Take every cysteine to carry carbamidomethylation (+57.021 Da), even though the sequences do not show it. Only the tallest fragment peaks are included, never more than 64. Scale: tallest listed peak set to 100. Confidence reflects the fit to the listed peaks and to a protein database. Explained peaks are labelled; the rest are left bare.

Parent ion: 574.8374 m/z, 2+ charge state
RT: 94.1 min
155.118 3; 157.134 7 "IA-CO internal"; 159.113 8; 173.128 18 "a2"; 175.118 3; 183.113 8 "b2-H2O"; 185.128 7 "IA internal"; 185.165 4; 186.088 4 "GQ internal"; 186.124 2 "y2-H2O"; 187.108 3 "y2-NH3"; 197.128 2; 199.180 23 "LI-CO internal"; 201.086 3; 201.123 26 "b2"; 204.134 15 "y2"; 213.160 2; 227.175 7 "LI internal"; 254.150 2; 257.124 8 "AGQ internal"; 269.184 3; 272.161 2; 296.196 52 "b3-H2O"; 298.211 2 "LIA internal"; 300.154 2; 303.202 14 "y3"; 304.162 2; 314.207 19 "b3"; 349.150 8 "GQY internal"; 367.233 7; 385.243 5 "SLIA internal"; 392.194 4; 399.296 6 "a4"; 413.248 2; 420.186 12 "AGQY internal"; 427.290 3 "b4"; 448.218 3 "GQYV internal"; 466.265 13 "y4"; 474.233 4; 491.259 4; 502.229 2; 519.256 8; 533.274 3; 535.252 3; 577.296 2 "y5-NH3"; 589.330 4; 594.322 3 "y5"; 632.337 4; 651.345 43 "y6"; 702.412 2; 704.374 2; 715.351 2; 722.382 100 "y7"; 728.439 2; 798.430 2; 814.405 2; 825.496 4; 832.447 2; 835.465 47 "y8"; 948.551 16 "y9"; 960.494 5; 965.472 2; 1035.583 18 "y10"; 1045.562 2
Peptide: LSLIAGQYVGK
How sure: 0.99
Modifications: none | Chemical formula: C53H89N13O15 | Mass error: +0.1 ppm | From protein: Fructose-1,6-bisphosphate aldolase/phosphatase (fbp, O67659) | Residues the ladder does not order: G10-K11

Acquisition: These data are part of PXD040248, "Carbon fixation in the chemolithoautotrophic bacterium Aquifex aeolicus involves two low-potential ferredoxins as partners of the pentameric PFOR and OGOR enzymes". The origin of the sample is Aquifex aeolicus. Conditions of this sample: strain: VF5; material: cells; medium: SME mineral medium with thiosulfate under H2/CO2; time: late exponential phase; extract: total protein extract (5% SDS), S-Trap digestion. Proteins were digested with trypsin. Instrument: Q Exactive (fragmentation by HCD).